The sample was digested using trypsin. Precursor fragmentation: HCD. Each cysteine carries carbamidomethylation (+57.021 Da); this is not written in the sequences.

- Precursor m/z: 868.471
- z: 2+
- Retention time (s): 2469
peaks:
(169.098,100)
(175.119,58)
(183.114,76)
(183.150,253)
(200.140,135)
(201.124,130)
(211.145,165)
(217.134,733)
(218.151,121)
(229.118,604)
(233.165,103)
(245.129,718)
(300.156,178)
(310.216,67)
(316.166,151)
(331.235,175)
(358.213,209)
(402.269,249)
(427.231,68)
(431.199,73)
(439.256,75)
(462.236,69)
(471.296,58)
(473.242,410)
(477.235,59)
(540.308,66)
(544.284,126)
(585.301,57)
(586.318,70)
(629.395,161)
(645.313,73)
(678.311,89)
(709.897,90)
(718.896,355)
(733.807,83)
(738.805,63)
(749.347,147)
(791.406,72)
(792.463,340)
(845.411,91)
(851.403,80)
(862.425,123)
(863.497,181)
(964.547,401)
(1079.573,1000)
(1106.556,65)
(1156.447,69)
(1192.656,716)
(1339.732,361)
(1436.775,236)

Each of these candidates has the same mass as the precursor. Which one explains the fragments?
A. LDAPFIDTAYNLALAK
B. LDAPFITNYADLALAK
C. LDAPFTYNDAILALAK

Choice A (LDAPFIDTAYNLALAK).

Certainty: secure
Annotated peaks: 169.10 [int(AP)], 200.14 [y2-H2O], 201.12 [a2], 217.13 [int(PF-CO)], 218.15 [y2], 229.12 [b2], 245.13 [int(PF)], 300.16 [b3], 316.17 [int(APF)], 331.24 [y3], 358.21 [int(PFI)], 402.27 [y4], 462.24 [int(AYNL)], 473.24 [int(PFID)], 477.24 [int(FIDT)], 544.28 [b5], 629.40 [y6], 709.90 [y13-H2O++], 718.90 [y13++], 792.46 [y7], 863.50 [y8], 964.55 [y9], 1079.57 [y10], 1192.66 [y11], 1339.73 [y12], 1436.78 [y13]